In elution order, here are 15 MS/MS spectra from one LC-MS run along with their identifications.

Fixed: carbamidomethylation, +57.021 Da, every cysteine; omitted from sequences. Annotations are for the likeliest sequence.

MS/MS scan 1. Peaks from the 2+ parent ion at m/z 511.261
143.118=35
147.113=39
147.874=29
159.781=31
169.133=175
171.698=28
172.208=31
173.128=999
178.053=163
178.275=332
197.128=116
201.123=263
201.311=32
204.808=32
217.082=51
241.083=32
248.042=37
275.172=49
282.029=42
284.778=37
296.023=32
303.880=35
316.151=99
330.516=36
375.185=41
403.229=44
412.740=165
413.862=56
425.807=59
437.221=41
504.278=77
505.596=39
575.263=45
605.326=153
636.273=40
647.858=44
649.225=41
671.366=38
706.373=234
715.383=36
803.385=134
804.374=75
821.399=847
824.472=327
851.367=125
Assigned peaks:
m/z 173.128: a2
m/z 821.399: y7
m/z 201.123: b2
m/z 706.373: y6
m/z 605.326: y5
m/z 803.385: y7-H2O
m/z 316.151: b3
m/z 504.278: y4
m/z 804.374: y7-NH3
m/z 217.082: int(DT)
m/z 275.172: y2
m/z 403.229: y3
m/z 147.113: y1
Match: SLDTTTQQK
Estimated confidence: 99%
Lower-ranked matches: none found
Residues whose order the peaks leave open: S1-L2

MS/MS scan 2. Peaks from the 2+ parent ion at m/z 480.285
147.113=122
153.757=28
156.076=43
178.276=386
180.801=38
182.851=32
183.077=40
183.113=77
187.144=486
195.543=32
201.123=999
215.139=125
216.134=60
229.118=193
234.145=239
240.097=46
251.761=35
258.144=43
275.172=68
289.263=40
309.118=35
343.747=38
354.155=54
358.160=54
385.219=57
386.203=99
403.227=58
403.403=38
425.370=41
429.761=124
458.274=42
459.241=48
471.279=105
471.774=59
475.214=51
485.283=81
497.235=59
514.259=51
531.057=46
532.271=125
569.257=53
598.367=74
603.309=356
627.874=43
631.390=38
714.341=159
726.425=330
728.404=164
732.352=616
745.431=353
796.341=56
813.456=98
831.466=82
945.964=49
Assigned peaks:
m/z 187.144: a2
m/z 745.431: y6
m/z 726.425: b6
m/z 234.145: y2
m/z 728.404: y6-NH3
m/z 215.139: b2
m/z 429.761: y7²⁺
m/z 147.113: y1
m/z 471.279: precursor-H2O²⁺
m/z 813.456: b7
m/z 485.283: b4
m/z 598.367: b5
m/z 216.134: y2-H2O
m/z 471.774: precursor-NH3²⁺
m/z 631.390: y5
Match: TLNRIQSK
Estimated confidence: 99%
Lower-ranked matches: none found
Residues whose order the peaks leave open: none
Looks chimeric with: DLEAEQQK, 2+, precursor 480.73. Ions: b2 229.118, y2 275.172, b3 358.160, y3 403.227, y4 532.271, y5 603.309, y6 732.352

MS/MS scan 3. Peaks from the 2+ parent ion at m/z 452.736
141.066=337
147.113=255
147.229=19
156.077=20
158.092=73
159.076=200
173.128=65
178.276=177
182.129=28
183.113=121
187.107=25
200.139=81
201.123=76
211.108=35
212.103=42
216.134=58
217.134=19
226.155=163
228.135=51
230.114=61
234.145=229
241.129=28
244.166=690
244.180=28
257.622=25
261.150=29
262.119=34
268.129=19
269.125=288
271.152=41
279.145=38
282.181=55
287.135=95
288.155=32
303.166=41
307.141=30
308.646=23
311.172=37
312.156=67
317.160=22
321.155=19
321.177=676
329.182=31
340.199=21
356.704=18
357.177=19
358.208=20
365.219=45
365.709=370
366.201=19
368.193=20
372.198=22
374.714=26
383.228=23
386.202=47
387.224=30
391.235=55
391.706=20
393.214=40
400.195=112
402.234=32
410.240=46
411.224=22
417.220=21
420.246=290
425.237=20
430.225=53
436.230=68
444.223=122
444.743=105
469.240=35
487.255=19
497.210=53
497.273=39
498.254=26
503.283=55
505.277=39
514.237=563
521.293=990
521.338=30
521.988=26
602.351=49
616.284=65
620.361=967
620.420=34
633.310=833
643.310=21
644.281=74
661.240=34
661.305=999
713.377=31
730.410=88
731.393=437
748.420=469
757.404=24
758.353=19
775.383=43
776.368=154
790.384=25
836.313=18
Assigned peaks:
m/z 661.305: b5
m/z 633.310: a5
m/z 244.166: y2
m/z 514.237: b4
m/z 147.113: y1
m/z 226.155: y2-H2O
m/z 444.223: precursor-NH3²⁺
m/z 400.195: b3
m/z 644.281: b5-NH3
m/z 391.235: y3
m/z 497.210: b4-NH3
m/z 271.152: b2
m/z 505.277: y4
m/z 257.622: b4²⁺
m/z 372.198: a3
m/z 758.353: b6
Match: RNENFPK
Estimated confidence: 99%
Lower-ranked matches: none found
Residues whose order the peaks leave open: R1-N2

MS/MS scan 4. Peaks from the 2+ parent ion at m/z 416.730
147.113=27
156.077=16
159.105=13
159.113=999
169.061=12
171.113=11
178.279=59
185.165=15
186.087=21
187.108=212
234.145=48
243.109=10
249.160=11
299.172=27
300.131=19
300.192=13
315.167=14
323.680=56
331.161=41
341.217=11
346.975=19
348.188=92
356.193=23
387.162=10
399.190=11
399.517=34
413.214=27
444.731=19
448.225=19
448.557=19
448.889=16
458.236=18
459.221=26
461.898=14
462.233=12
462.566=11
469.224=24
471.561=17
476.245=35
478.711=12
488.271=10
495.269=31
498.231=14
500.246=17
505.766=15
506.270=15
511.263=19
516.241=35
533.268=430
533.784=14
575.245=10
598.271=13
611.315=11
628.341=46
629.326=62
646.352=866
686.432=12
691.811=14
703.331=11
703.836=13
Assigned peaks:
m/z 159.113: a2
m/z 646.352: y6
m/z 533.268: y5
m/z 187.108: b2
m/z 348.188: y3
m/z 629.326: y6-NH3
m/z 323.680: y6²⁺
m/z 234.145: y2
m/z 628.341: y6-H2O
m/z 331.161: y3-NH3
m/z 476.245: y4
m/z 516.241: y5-NH3
m/z 299.172: int(LGQ)
m/z 147.113: y1
m/z 413.214: int(LGQN)
m/z 459.221: y4-NH3
m/z 186.087: int(GQ)
m/z 300.131: int(GQN)
m/z 458.236: y4-H2O
m/z 315.167: y6-NH3²⁺
m/z 300.192: b3
m/z 171.113: int(LG)
m/z 243.109: int(QN)
m/z 387.162: int(GQNS)
Match: SVLGQNSK
Estimated confidence: 99%
Lower-ranked matches: none found
Residues whose order the peaks leave open: S1-V2

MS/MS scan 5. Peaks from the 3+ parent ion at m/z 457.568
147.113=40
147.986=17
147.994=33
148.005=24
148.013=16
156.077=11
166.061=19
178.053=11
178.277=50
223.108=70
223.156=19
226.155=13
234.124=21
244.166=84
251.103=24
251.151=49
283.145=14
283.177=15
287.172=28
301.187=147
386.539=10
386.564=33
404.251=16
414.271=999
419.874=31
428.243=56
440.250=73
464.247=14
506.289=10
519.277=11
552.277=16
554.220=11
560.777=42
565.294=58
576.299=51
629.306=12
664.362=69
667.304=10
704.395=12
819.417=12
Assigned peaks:
m/z 576.299: y6
m/z 251.151: b2
m/z 560.777: y11²⁺
m/z 147.113: y1
m/z 419.874: y12³⁺
m/z 223.156: a2
m/z 404.251: y4
m/z 552.277: b5
m/z 819.417: y8
m/z 629.306: y12²⁺
m/z 704.395: y7
m/z 519.277: y5
m/z 667.304: b6
Match: LHSDVDKGDGSIK
Estimated confidence: 90%
Lower-ranked matches: none found
Residues whose order the peaks leave open: S3-V5, G10-I12

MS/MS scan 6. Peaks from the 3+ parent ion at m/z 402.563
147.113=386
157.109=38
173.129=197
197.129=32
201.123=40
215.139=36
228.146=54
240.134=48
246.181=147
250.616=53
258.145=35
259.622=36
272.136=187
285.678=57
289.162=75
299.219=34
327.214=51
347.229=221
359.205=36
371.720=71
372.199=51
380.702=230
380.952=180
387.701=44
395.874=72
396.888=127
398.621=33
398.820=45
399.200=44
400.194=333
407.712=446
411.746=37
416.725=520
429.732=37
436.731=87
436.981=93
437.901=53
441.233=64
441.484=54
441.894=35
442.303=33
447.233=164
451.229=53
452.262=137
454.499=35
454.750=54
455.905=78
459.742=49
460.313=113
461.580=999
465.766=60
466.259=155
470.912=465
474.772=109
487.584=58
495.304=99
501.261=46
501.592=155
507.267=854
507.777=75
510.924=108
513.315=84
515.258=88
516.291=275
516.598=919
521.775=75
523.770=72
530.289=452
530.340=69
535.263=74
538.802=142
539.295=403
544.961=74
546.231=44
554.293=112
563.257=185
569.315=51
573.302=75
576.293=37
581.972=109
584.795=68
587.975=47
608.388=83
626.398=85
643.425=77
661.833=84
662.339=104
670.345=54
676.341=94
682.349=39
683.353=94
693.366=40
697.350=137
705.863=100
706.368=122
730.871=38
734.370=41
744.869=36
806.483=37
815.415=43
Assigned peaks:
m/z 416.725: b6²⁺
m/z 530.289: b8²⁺
m/z 147.113: y1
m/z 400.194: b3
m/z 272.136: b2
m/z 563.257: b4
m/z 466.259: b7²⁺
m/z 396.888: precursor-NH3³⁺
m/z 676.341: b5
m/z 626.398: y5-NH3
m/z 513.315: y4-NH3
m/z 643.425: y5
m/z 521.775: b8-NH3²⁺
m/z 535.263: a4
m/z 530.340: y4
m/z 372.199: a3
m/z 546.231: b4-NH3
m/z 815.415: b6-NH3
m/z 806.483: y6
m/z 258.145: y2-NH3
Match: RDQYLRVQK
Estimated confidence: 99%
Lower-ranked matches: none found
Residues whose order the peaks leave open: R1-D2

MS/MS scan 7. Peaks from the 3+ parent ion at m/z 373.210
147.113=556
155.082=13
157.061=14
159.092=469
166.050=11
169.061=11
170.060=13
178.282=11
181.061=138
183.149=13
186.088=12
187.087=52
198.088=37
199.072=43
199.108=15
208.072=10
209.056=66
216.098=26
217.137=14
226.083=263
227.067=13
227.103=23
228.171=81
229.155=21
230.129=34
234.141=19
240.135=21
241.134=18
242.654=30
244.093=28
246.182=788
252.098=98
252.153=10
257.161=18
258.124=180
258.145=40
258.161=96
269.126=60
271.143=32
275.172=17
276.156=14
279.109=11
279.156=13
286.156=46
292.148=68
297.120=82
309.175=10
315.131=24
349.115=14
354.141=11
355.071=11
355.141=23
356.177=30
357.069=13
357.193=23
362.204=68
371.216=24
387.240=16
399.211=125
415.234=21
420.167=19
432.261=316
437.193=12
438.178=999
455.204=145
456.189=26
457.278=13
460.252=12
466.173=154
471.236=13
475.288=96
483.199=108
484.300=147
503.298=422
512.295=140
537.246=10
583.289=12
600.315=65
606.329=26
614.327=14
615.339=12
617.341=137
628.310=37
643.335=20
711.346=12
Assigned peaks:
m/z 147.113: y1
m/z 484.300: a5
m/z 512.295: b5
m/z 399.211: b4
m/z 475.288: y4
m/z 362.204: y3
m/z 258.145: y2-NH3
m/z 606.329: y5
m/z 371.216: a4
m/z 643.335: b6
m/z 257.161: y2-H2O
m/z 275.172: y2
m/z 457.278: y4-H2O
m/z 615.339: a6
Match: ARGNIMLSQK
Estimated confidence: 99%
Lower-ranked matches: none found
Residues whose order the peaks leave open: A1-N4

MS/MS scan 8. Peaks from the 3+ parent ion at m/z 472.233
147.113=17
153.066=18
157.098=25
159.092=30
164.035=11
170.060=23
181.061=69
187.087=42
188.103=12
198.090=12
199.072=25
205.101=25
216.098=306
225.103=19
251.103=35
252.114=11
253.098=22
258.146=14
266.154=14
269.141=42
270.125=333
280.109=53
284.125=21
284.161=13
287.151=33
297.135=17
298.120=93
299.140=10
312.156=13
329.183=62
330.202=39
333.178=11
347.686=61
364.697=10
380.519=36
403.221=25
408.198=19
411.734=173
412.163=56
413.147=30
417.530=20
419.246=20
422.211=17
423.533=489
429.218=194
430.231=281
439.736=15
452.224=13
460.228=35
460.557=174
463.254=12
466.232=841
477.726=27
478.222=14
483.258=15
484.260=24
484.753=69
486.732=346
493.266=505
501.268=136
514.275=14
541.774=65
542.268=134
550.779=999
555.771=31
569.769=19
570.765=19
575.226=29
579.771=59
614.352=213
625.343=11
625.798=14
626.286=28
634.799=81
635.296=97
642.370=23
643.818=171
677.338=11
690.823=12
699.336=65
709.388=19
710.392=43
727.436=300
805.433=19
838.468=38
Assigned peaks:
m/z 550.779: y8²⁺
m/z 466.232: precursor-H2O³⁺
m/z 493.266: y7²⁺
m/z 411.734: y6²⁺
m/z 643.818: y9²⁺
m/z 542.268: y8-NH3²⁺
m/z 635.296: b9²⁺ M+1
m/z 298.120: b2-NH3
m/z 634.799: b9²⁺
m/z 484.753: y7-NH3²⁺
m/z 541.774: y8-H2O²⁺
m/z 412.163: b3-H2O
m/z 330.202: y5²⁺
m/z 287.151: a2
m/z 159.092: immonium W
m/z 413.147: b3-NH3
m/z 575.226: b4-H2O
m/z 626.286: b9-NH3²⁺
m/z 403.221: y6-NH3²⁺
m/z 484.260: y7-H2O²⁺
m/z 642.370: y5-NH3
m/z 805.433: y6-NH3
m/z 297.135: b2-H2O
m/z 147.113: y1
m/z 258.146: y2-H2O
Match: QWDYYARREK
Estimated confidence: 99%
Lower-ranked matches: none found
Residues whose order the peaks leave open: A6-E9
Looks chimeric with: SQILAPGEK, 2+, precursor 471.77. Ions: b2 216.098, b3 329.183, y3 333.178, y4 430.231, y5 501.268, y6 614.352, y7 727.436

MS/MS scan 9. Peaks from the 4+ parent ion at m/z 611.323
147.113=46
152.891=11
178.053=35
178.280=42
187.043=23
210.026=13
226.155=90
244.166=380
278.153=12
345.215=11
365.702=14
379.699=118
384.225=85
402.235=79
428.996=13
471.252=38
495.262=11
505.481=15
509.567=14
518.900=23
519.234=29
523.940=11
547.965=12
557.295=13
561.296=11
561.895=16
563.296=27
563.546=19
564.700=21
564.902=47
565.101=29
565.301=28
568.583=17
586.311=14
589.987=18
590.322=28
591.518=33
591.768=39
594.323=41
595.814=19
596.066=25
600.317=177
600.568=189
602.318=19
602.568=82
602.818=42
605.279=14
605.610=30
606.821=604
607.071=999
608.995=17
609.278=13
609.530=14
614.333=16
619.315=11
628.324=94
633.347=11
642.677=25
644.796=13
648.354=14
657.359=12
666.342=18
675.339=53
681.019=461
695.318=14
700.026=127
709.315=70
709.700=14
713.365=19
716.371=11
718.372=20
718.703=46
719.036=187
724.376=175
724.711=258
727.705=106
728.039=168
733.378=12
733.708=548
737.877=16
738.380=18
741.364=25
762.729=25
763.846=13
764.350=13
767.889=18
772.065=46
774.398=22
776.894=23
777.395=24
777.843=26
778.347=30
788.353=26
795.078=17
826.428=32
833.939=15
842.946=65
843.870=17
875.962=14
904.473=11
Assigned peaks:
m/z 607.071: precursor-NH3⁴⁺
m/z 606.821: precursor-H2O⁴⁺
m/z 733.708: b21³⁺
m/z 681.019: b19³⁺
m/z 244.166: y2
m/z 700.026: b20³⁺
m/z 379.699: b6²⁺
m/z 628.324: b11²⁺
m/z 226.155: y2-H2O
m/z 384.225: y4-H2O
m/z 402.235: y4
m/z 842.946: y17²⁺
m/z 147.113: y1
m/z 594.323: y12²⁺
m/z 471.252: b12³⁺
m/z 826.428: b15-NH3²⁺
m/z 590.322: b16³⁺ M+1
m/z 762.729: y22³⁺
m/z 642.677: b18³⁺
m/z 741.364: b6-NH3
m/z 777.395: b14-NH3²⁺ M+1
m/z 776.894: b14-NH3²⁺
m/z 774.398: y8
m/z 589.987: b16³⁺
m/z 738.380: y15²⁺ M+1
m/z 608.995: b17³⁺
m/z 737.877: y15²⁺
m/z 614.333: y18³⁺
m/z 833.939: y17-H2O²⁺
m/z 875.962: b16-NH3²⁺
m/z 733.378: b13-NH3²⁺
m/z 345.215: y3
m/z 904.473: b17-NH3²⁺
m/z 523.940: b14³⁺
m/z 619.315: b11-H2O²⁺
Match: RSQTERPLATDRASVVGTDGTPK
Estimated confidence: 99%
Lower-ranked matches: none found
Residues whose order the peaks leave open: S2-E5, P7-L8, A9-D11, A13-S14

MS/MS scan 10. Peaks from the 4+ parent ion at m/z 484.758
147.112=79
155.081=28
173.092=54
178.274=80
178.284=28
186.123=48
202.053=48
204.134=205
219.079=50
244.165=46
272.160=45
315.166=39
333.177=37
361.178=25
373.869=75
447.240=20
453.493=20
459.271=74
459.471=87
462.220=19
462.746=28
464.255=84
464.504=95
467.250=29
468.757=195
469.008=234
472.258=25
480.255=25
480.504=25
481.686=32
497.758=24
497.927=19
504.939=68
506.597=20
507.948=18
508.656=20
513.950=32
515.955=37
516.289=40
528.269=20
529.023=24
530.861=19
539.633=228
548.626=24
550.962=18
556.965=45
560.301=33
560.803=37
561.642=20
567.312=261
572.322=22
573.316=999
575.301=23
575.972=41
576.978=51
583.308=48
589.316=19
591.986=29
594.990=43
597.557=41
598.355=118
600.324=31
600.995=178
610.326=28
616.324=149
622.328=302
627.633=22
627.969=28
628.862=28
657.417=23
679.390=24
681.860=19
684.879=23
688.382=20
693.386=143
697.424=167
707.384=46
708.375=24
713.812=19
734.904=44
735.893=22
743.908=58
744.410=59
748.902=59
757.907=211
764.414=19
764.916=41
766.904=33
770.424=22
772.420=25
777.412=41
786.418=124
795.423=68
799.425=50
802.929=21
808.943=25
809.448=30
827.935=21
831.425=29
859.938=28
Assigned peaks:
m/z 573.316: y15³⁺
m/z 622.328: y16³⁺
m/z 469.008: precursor-CH4SO⁴⁺ M+1
m/z 539.633: y14³⁺
m/z 204.134: y2
m/z 468.757: precursor-CH4SO⁴⁺
m/z 147.112: y1
m/z 219.079: b2
m/z 186.123: y2-H2O
m/z 764.916: y13-NH3²⁺
m/z 516.289: y13³⁺ M+1
m/z 315.166: y3-H2O
m/z 515.955: y13³⁺
m/z 333.177: y3
m/z 809.448: y14²⁺ M+1
m/z 155.081: b2-CH4SO
m/z 480.504: precursor-NH3⁴⁺
m/z 480.255: precursor-H2O⁴⁺
m/z 808.943: y14²⁺
m/z 708.375: y12-NH3²⁺
m/z 575.301: y5
m/z 462.220: y4
Match: AM(+15.99)TALARFRQAQLEEGK
Estimated confidence: 99%
Lower-ranked matches: none found
Residues whose order the peaks leave open: L5-Q12

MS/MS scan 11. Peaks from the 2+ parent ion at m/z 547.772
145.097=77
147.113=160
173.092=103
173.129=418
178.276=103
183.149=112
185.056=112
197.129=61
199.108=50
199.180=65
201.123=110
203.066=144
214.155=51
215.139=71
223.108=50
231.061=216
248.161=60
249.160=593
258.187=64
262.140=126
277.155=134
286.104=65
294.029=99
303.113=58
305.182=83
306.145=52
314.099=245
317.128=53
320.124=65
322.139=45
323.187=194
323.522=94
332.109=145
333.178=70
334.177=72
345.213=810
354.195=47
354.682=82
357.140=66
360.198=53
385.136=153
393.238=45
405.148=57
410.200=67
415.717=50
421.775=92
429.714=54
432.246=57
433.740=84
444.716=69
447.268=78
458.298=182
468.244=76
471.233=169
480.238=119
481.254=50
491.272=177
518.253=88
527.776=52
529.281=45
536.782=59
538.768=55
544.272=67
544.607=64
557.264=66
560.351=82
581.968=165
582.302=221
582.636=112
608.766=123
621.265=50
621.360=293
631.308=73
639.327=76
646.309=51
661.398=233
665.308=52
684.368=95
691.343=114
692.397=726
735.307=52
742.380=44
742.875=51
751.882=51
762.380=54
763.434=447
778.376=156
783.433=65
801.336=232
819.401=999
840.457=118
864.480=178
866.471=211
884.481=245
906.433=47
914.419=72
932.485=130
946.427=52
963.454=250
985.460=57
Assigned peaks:
m/z 345.213: y3
m/z 692.397: y6
m/z 763.434: y7
m/z 621.360: y5
m/z 314.099: b3-H2O
m/z 231.061: b2
m/z 458.298: y4
m/z 864.480: y8
m/z 147.113: y1
m/z 385.136: b4-H2O
m/z 332.109: b3
m/z 203.066: a2
m/z 248.161: y2
m/z 538.768: precursor-H2O²⁺
m/z 306.145: int(AAY)
m/z 481.254: y9-H2O²⁺
Match: DDTAAYLPTK
Estimated confidence: 99%
Lower-ranked matches: none found
Residues whose order the peaks leave open: none
Looks chimeric with: GDFITIGSRK, 2+, precursor 547.30. Ions: b3 320.124, y4 447.268, y5 560.351, y6 661.398

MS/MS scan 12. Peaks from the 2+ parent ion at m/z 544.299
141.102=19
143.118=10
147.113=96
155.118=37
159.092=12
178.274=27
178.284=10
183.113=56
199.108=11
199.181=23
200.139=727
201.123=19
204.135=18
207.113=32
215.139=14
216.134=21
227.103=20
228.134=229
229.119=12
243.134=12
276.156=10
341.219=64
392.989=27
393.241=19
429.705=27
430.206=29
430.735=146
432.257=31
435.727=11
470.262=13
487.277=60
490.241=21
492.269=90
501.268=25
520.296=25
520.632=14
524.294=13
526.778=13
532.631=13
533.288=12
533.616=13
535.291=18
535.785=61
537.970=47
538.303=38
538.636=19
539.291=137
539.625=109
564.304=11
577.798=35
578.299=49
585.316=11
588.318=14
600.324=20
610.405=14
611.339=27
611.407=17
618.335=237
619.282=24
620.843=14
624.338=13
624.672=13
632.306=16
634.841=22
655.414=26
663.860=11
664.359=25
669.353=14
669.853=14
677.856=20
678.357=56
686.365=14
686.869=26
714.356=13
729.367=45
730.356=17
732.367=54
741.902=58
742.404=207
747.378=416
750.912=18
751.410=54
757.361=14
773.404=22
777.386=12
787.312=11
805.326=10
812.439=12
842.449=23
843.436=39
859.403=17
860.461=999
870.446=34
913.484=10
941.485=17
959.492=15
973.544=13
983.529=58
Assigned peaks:
m/z 860.461: y6
m/z 200.139: a2
m/z 747.378: y5
m/z 618.335: y4
m/z 228.134: b2
m/z 430.735: y6²⁺
m/z 147.113: y1
m/z 341.219: b3
m/z 535.785: precursor-NH3²⁺
m/z 487.277: y7²⁺
m/z 729.367: y5-H2O
m/z 843.436: y6-NH3
m/z 432.257: y3
m/z 842.449: y6-H2O
m/z 600.324: y4-H2O
m/z 535.291: precursor-H2O²⁺
m/z 730.356: y5-NH3
m/z 941.485: b7
m/z 215.139: int(IE-CO)
m/z 470.262: b4
m/z 973.544: y7
m/z 243.134: int(IE)
m/z 812.439: b6
m/z 159.092: immonium W
m/z 585.316: int(IEWR)
m/z 913.484: a7
m/z 276.156: y2
Match: NIIEWREK
Estimated confidence: 99%
Lower-ranked matches: none found
Residues whose order the peaks leave open: none

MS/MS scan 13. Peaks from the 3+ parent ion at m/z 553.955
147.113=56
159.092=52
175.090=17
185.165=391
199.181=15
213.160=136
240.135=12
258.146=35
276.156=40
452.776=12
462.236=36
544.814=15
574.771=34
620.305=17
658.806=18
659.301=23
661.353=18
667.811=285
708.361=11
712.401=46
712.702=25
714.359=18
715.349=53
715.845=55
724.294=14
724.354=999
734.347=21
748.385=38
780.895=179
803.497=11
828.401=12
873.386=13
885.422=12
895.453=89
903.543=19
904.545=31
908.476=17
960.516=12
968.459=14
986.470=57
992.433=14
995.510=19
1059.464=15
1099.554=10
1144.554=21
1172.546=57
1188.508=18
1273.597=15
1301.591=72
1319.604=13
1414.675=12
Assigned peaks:
m/z 724.354: y11²⁺
m/z 185.165: a2
m/z 667.811: y10²⁺
m/z 780.895: y12²⁺
m/z 213.160: b2
m/z 147.113: y1
m/z 715.845: y11-NH3²⁺
m/z 715.349: y11-H2O²⁺
m/z 159.092: immonium W
m/z 276.156: y2
m/z 462.236: y3
m/z 258.146: y2-H2O
m/z 574.771: y9²⁺
m/z 659.301: y10-NH3²⁺
m/z 734.347: y6
m/z 658.806: y10-H2O²⁺
m/z 620.305: y5
m/z 992.433: y8
Match: VIIWREENGTWEK
Estimated confidence: 99%
Lower-ranked matches: none found
Residues whose order the peaks leave open: G9-T10

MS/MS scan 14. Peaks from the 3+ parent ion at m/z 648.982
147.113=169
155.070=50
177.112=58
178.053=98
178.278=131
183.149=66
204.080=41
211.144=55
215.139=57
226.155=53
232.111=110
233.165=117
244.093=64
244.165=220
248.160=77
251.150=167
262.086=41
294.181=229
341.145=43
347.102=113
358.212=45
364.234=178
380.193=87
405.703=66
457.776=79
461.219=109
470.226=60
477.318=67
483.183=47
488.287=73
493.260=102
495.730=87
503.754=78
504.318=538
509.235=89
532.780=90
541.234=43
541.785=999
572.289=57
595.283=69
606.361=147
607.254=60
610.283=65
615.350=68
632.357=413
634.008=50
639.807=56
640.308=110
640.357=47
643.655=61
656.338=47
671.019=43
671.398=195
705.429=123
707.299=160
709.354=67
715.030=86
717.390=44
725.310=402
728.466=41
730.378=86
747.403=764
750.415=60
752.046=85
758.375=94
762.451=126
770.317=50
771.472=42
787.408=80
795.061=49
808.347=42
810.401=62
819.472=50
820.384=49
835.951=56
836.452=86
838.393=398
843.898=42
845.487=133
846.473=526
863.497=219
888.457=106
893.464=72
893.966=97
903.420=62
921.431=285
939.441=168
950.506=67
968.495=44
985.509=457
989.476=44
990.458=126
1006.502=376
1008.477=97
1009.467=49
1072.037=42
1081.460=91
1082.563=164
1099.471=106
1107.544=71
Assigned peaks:
m/z 747.403: y6
m/z 504.318: y4
m/z 846.473: y7
m/z 725.310: b6
m/z 838.393: b7
m/z 1006.502: y8
m/z 921.431: b8-H2O
m/z 294.181: y2
m/z 147.113: y1
m/z 939.441: b8
m/z 707.299: b6-H2O
m/z 461.219: b8-H2O²⁺
m/z 1099.471: b9
m/z 1081.460: b9-H2O
m/z 509.235: b4
m/z 380.193: b3
m/z 730.378: y6-NH3
m/z 503.754: y8²⁺
m/z 1107.544: y9
m/z 615.350: y5-H2O
m/z 610.283: b5
m/z 810.401: a7
m/z 470.226: b8²⁺
m/z 215.139: a2
m/z 820.384: b7-H2O
m/z 483.183: int(HETD)
m/z 358.212: int(PIF)
m/z 989.476: y8-NH3
m/z 341.145: int(NEP)
m/z 541.234: b9-H2O²⁺
Match: ELHETDLTCVNEPIFK
Estimated confidence: 99%
Lower-ranked matches: none found
Residues whose order the peaks leave open: E1-H3, N11-E12, P13-I14
Looks chimeric with: LHIIEVGTPPTGNQPFPK, 3+, precursor 649.02. Ions: y2 244.165, b2 251.150, b3 364.234, b4 477.318, y4 488.287, b5 606.361, b6 705.429, b7 762.451, y7 787.408, b8 863.497, y8 888.457, y9 985.509, y10 1082.563

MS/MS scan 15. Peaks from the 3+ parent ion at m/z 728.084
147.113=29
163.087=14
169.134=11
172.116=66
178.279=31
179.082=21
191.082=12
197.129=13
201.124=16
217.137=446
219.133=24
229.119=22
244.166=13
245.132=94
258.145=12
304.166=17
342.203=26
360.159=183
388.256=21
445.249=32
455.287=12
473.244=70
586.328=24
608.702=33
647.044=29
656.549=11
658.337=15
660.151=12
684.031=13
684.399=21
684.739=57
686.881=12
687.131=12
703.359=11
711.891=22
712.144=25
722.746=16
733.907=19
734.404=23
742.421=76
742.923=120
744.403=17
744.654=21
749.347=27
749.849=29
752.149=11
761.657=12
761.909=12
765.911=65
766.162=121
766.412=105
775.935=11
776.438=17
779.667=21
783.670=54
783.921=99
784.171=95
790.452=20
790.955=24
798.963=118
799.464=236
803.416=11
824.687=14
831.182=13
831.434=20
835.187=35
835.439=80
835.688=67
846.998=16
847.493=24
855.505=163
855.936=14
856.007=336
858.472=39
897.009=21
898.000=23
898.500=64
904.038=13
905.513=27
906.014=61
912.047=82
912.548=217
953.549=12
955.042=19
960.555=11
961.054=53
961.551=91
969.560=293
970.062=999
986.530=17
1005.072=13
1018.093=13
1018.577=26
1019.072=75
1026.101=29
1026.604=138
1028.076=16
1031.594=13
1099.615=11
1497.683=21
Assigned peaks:
m/z 217.137: a2
m/z 969.560: y17²⁺
m/z 360.159: b3
m/z 855.505: y15²⁺
m/z 742.923: y13²⁺ M+1
m/z 798.963: y14²⁺
m/z 245.132: b2
m/z 961.551: y17-NH3²⁺ M+1
m/z 912.047: y16²⁺
m/z 742.421: y13²⁺
m/z 473.244: b4
m/z 961.054: y17-NH3²⁺
m/z 445.249: a4
m/z 1026.101: y18²⁺
m/z 147.113: y1
m/z 342.203: int(IDL)
m/z 1018.577: b18²⁺
m/z 586.328: b5
m/z 790.955: y14-NH3²⁺ M+1
m/z 847.493: y15-NH3²⁺ M+1
m/z 734.404: y13-NH3²⁺ M+1
m/z 898.000: b16²⁺
m/z 388.256: y3
m/z 790.452: y14-NH3²⁺
m/z 733.907: y13-NH3²⁺
m/z 846.998: y15-NH3²⁺
m/z 258.145: y2-NH3
m/z 455.287: int(IDLI)
m/z 960.555: y17-H2O²⁺
Match: MIDLIIPRGSSQLVRDIQK
Estimated confidence: 90%
Lower-ranked matches: none found
Residues whose order the peaks leave open: P7-D16, I17-Q18

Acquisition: Organisms in this study: Homo sapiens and Mus musculus. Conditions of this sample: genotype: JMJD5 wild type. Peptides were generated by digestion with trypsin. Note that the data were acquired on Orbitrap Fusion Lumos with HCD fragmentation.